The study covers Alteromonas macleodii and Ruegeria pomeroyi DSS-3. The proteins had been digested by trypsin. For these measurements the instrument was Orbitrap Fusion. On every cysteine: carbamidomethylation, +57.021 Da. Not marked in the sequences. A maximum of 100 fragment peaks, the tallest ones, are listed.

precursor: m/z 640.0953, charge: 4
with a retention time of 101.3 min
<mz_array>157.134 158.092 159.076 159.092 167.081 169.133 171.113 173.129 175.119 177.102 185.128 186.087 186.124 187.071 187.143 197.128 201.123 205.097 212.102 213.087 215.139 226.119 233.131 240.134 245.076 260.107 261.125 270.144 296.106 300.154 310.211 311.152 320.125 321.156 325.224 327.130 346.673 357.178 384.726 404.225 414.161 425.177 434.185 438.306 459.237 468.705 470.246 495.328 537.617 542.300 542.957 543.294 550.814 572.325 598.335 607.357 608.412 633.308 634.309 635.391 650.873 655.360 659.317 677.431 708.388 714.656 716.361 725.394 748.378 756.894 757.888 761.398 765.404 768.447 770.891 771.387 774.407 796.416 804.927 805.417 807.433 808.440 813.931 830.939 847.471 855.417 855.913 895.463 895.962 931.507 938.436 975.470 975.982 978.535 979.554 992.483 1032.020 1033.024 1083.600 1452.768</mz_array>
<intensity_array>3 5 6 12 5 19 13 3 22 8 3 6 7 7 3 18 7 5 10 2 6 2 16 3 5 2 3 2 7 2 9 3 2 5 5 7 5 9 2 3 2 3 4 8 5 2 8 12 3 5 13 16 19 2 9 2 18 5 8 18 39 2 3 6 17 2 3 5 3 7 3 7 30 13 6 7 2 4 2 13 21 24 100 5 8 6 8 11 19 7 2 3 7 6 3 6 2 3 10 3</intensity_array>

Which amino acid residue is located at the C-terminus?
Residue: arginine (R).

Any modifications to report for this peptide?
Nope.

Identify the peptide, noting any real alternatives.
AVKPVICYPNDSLPRPDLALYR
Confidence: very strong

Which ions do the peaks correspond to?
int LA-CO 157.13
y1-NH3 158.09
int PV-CO 169.13
b2 171.11
int SL-CO 173.13
y1 175.12
int LA 185.13
int PV 197.13
int SL 201.12
int PN 212.10
int PD 213.09
int YP 261.13
int DLA 300.15
int PVI 310.21
y2-NH3 321.16
int VKP 325.22
int PND 327.13
b7 2+ 384.73
int PNDS 414.16
int KPVI 438.31
int PVIC 470.25
b5 495.33
y9-NH3 2+ 542.30
y14 3+ 542.96
y14 3+ 13C 543.29
y9 2+ 550.81
y10 2+ 607.36
b6 608.41
int PVICY 633.31
y5 635.39
y11 2+ 650.87
y12 2+ 708.39
y13-NH3 2+ 756.89
y13 2+ 765.40
b7 768.45
y20 3+ 796.42
y14-H2O 2+ 804.93
y14-NH3 2+ 805.42
y14 2+ 813.93
y7 847.47
y15 2+ 895.46
b16-NH3 2+ 895.96
b8 931.51
y16 2+ 975.47
y17 2+ 1032.02
y9-NH3 1083.60